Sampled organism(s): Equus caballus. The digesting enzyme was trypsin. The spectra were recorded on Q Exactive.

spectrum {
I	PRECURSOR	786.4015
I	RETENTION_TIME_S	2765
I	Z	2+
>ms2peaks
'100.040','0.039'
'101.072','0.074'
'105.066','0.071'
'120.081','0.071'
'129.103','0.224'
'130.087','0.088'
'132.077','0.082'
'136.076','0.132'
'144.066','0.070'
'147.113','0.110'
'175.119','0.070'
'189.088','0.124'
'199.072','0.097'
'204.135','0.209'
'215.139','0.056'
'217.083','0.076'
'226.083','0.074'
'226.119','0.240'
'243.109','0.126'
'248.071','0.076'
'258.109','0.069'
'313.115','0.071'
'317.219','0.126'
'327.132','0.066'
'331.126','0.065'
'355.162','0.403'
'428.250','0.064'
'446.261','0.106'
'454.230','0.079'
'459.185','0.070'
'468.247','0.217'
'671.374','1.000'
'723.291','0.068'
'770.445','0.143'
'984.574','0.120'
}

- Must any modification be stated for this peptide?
  No reportable modification.

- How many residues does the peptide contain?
  Length: 14 residues.

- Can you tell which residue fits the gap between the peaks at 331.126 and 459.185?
  The two peaks differ by 128.059; this matches glutamine (Q), residue mass 128.059.

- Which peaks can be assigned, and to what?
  {"147.113": "y1", "204.135": "y2", "317.219": "y3", "446.261": "y4", "671.374": "y6", "770.445": "y7", "984.574": "y9", "217.083": "b2", "331.126": "b3", "459.185": "b4", "129.103": "y1-H2O", "130.087": "y1-NH3", "428.250": "y4-H2O", "199.072": "b2-H2O", "313.115": "b3-H2O", "189.088": "a2", "215.139": "TL internal", "226.119": "PQ internal", "243.109": "NQ internal", "258.109": "QE internal", "355.162": "PQE internal", "454.230": "VPQE internal", "468.247": "PQEI internal", "101.072": "immonium Q"}

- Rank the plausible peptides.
  DTNQETLVPQEIGK
Estimated probability: 0.99